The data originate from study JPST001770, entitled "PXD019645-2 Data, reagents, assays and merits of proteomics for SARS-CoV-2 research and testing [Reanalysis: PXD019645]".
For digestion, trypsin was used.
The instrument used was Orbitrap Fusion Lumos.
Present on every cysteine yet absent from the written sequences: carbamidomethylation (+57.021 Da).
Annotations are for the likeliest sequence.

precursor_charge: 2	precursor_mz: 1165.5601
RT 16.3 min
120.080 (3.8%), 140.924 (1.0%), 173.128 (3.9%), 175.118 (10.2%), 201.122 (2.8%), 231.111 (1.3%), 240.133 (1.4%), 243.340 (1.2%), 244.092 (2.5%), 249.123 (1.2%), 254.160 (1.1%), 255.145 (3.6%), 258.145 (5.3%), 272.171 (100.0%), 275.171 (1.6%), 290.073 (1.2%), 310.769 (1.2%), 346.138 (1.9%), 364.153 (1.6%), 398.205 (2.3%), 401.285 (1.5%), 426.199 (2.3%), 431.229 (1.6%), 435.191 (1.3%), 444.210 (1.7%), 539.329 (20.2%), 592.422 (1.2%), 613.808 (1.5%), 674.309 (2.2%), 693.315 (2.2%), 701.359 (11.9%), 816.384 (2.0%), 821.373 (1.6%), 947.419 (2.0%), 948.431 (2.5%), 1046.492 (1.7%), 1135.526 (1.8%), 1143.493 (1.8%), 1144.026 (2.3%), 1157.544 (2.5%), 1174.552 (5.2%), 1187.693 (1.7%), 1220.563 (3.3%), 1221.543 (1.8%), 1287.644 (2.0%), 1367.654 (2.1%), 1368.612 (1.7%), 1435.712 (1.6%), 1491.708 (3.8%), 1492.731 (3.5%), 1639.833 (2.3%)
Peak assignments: 175.118 y1+; 272.171 y2+; 701.359 y6+; 816.384 y7+; 947.419 y8+; 1046.492 y9+; 1174.552 y10+; 1287.644 y11+; 1491.708 y13+; 201.122 b2+; 258.145 b3+; 444.210 b5+; 254.160 y2-H2O+; 255.145 y2-NH3+; 1157.544 y10-NH3+; 240.133 b3-H2O+; 426.199 b5-H2O+; 674.309 b7-H2O+; 821.373 b8-H2O+; 173.128 a2+; 231.111 internal-FT-H2O; 244.092 internal-GAD; 249.123 internal-FT; 120.080 imm(F)
Leading candidate: SLGADFTFGFIQVMDGEKDPR 99%
Modified residues: none; Error: +0.3 ppm; Share of listed intensity explained: 72%; Cleavages seen: 12 of 20; Measured neutral mass: 2329.106 Da; Stretches of unproven order: S1-L2, A4-D5, F6-F8, G9-F10, G16-D19